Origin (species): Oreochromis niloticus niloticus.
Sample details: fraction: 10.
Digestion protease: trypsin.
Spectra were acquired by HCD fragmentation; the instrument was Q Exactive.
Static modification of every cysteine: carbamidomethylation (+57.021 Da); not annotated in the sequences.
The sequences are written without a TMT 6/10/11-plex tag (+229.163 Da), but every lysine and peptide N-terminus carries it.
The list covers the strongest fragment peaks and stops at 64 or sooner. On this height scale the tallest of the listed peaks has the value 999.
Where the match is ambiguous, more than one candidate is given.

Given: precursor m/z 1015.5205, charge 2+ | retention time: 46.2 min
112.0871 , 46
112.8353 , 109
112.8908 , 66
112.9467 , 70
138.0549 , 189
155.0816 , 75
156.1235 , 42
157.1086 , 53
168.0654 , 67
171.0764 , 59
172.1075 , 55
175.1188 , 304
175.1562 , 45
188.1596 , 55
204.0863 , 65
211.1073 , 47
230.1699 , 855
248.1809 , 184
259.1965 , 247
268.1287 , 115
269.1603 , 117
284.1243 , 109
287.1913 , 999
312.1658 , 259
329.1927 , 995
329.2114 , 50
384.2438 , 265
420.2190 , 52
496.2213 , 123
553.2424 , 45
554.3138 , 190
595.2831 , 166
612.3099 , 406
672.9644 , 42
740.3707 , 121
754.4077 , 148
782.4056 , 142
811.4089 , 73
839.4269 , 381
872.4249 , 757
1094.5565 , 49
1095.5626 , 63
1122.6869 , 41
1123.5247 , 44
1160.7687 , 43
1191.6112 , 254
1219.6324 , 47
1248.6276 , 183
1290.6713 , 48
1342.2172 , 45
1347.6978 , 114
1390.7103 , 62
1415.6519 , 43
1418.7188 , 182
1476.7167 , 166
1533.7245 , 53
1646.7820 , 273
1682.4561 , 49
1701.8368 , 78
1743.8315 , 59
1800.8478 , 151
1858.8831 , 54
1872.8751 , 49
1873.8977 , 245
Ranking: {"GPP(ox)GPMGPP(ox)GLAGAPGEPGR": "medium, 75%"}
Fragment assignments:
imm R-NH3	112.0871
int(GP)	155.0816
y1-H2O	157.1086
int(P(ox)G)	171.0764
y1	175.1188
int(PP(ox))	211.1073
tag ion	230.1699
a1	259.1965
int(PP(ox)G)	268.1287
int(PGE)	284.1243
b1	287.1913
y3-NH3	312.1658
y3	329.1927
b2	384.2438
int(PP(ox)GPM)	496.2213
int(PP(ox)GPMG)	553.2424
b4	554.3138
y6-NH3	595.2831
y6	612.3099
y8	740.3707
a6	754.4077
b6	782.4056
y9	811.4089
b7	839.4269
y19^2+	872.4249
y12	1094.5565
y12 13C	1095.5626
y13	1191.6112
b11	1219.6324
y14	1248.6276
b12	1290.6713
b13	1347.6978
b14	1418.7188
y16	1476.7167
y18	1646.7820
b17	1701.8368
y19	1743.8315